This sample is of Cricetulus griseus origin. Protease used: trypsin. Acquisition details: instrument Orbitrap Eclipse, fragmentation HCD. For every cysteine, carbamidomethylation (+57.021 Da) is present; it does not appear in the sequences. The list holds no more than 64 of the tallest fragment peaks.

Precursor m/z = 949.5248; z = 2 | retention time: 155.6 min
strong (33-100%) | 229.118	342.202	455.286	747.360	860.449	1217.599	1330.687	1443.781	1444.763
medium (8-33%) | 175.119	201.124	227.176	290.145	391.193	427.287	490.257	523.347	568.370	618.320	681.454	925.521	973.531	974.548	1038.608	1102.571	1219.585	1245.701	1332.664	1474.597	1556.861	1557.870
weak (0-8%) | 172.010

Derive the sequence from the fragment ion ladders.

The precursor is at m/z 949.5248, its charge is 2+, and its neutral mass is 1897.035 Da.

y ladder from the C-terminus, baseline water + proton = 19.018:
y1 175.119: +156.101 = R
y2 290.145: +115.026 = D
y3 391.193: +101.048 = T
y4 490.257: +99.064 = V
y5 618.320: +128.063 = Q
y6 747.360: +129.040 = E
y7 860.449: +113.089 = L/I
y8 973.531: +113.082 = L/I
y9 1102.571: +129.040 = E
y10 1217.599: +115.028 = D
y11 1330.687: +113.088 = L/I
y12 1443.781: +113.094 = L/I
y13 1556.861: +113.080 = L/I
From the last y ion to the intact peptide (MH+): 341.18 = an unassigned stretch

b ions, from the N-terminus, starting at a proton (1.007):
b2 229.118: +228.111 = tentatively D + L/I, or E + V, or M + P, order unknown
b3 342.202: +113.084 = L/I
b4 455.286: +113.084 = L/I
b5 568.370: +113.084 = L/I
b6 681.454: +113.084 = L/I
b8 925.521: +244.067 = tentatively D + E, order unknown
b9 1038.608: +113.087 = L/I

Combined: {228.111}LLLLDELLEQVTDR. These steps give only the mass of each gap. Each L may be isoleucine.

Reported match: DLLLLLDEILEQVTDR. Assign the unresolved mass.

DL weighs 228.111, for the gap of 228.111.
Its calculated mass is 1897.041 Da, and the precursor gives 1897.035.

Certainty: high, 99%
Peaks accounted for: 175.119 -> y1 | 201.124 -> a2 | 227.176 -> internal LL | 229.118 -> b2 | 290.145 -> y2 | 342.202 -> b3 | 391.193 -> y3 | 455.286 -> b4 | 490.257 -> y4 | 568.370 -> b5 | 618.320 -> y5 | 681.454 -> b6 | 747.360 -> y6 | 860.449 -> y7 | 925.521 -> b8 | 973.531 -> y8 | 1038.608 -> b9 | 1102.571 -> y9 | 1217.599 -> y10 | 1330.687 -> y11 | 1443.781 -> y12 | 1556.861 -> y13 | 1557.870 -> y13+i